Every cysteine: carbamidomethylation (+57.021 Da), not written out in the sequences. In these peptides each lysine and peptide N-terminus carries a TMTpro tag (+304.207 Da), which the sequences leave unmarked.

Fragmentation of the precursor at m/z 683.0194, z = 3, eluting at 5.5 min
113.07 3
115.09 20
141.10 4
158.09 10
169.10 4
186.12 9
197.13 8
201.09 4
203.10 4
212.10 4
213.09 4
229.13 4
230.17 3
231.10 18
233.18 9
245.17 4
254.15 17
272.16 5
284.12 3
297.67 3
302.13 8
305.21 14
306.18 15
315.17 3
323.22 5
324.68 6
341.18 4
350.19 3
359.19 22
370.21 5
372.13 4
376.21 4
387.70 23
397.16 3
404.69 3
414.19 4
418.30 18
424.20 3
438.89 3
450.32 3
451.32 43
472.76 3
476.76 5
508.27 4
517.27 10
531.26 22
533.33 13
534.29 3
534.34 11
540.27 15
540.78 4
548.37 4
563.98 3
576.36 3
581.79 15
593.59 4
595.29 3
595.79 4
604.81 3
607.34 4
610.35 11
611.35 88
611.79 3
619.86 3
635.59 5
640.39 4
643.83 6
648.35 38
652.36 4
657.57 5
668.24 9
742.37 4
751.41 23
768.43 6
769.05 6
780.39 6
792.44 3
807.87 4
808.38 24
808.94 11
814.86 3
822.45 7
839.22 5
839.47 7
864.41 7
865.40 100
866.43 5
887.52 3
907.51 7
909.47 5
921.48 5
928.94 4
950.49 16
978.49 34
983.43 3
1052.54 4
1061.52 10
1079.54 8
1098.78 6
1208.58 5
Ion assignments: 451.32 (y1); 611.35 (y2); 306.18 (y2++); 768.43 (y3); 839.47 (y4); 418.30 (b1); 533.33 (b2); 648.35 (b3); 808.38 (b4); 865.40 (b5); 978.49 (b6); 1079.54 (b7); 1208.58 (b8); 297.67 (y2-NH3++); 751.41 (y3-NH3); 376.21 (y3-NH3++); 822.45 (y4-NH3); 1052.54 (y6-NH3); 1061.52 (b7-H2O); 780.39 (a4); 950.49 (a6); 201.09 (EA internal); 203.10 (TE-CO internal); 213.09 (TE-H2O internal); 229.13 (AR[+0.9840] internal); 231.10 (TE internal); 254.15 (GLT-H2O internal); 272.16 (GLT internal); 284.12 (TEA-H2O internal); 302.13 (TEA internal); 305.21 (whole tag)
Ranking:
1. LDDCGLTEAR[+0.9840]CK | fairly high
PTMs: citrullination on R10
Monoisotopic mass: 2046.0371 Da
Cleavages seen: 11 of 11
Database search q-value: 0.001
Protein match: Ribonuclease inhibitor (RNH1, P13489)
Protein's organism: Homo sapiens

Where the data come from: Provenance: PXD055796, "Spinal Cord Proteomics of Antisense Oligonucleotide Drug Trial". Sample organism: Homo sapiens. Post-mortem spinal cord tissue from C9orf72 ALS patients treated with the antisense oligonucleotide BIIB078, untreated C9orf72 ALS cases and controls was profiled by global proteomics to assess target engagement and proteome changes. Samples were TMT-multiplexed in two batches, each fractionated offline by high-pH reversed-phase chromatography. Sample details: run type: fraction series; material: spinal cord tissue; extract: high-pH reversed-phase peptide fraction; fraction: 60. Digestion was done with trypsin. Peptides were fragmented with HCD and the spectra were recorded on Orbitrap Astral.